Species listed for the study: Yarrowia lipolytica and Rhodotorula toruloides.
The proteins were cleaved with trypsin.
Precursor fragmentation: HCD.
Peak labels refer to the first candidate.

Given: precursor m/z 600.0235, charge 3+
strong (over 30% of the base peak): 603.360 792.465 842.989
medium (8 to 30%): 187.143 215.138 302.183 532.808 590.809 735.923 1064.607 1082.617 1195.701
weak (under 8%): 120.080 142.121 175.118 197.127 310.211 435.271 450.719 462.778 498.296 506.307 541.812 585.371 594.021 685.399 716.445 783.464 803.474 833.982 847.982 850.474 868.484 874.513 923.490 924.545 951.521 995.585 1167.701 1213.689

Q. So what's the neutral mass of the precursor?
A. In daltons, 1797.049, from (m/z − 1.00728) × 3.

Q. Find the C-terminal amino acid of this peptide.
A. R (arginine).

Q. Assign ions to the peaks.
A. imm(F) at 120.080, y1 at 175.118, a2 at 187.143, b2-H2O at 197.127, b2 at 215.138, y5²⁺ at 302.183, b3-H2O at 310.211, y3 at 435.271, b8²⁺ at 462.778, b9²⁺ at 498.296, y4 at 506.307, b10-H2O²⁺ at 532.808, b10²⁺ at 541.812, b5 at 585.371, parent-H2O³⁺ at 594.021, y5 at 603.360, y12²⁺ at 685.399, y6 at 716.445, y13²⁺ at 735.923, y14-H2O²⁺ at 783.464, y14²⁺ at 792.465, y7 at 803.474, y15-H2O²⁺ at 833.982, y15²⁺ at 842.989, y8 at 874.513, b8 at 924.545, b9 at 995.585, b10-H2O at 1064.607, b10 at 1082.617, a11 at 1167.701, b11 at 1195.701, y11 at 1213.689

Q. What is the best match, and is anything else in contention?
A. ITITRPLEASLPAFLR
Probability correct: 99%

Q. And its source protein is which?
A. phosphoinositide 5-phosphatase (Rt10032_c08g3646, A0A511KGX8, Rhodotorula toruloides), residues 360 to 375 (other genes whose proteins hold it: 3).

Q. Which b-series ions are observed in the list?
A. b2, b5, b8, b9, b10 and b11.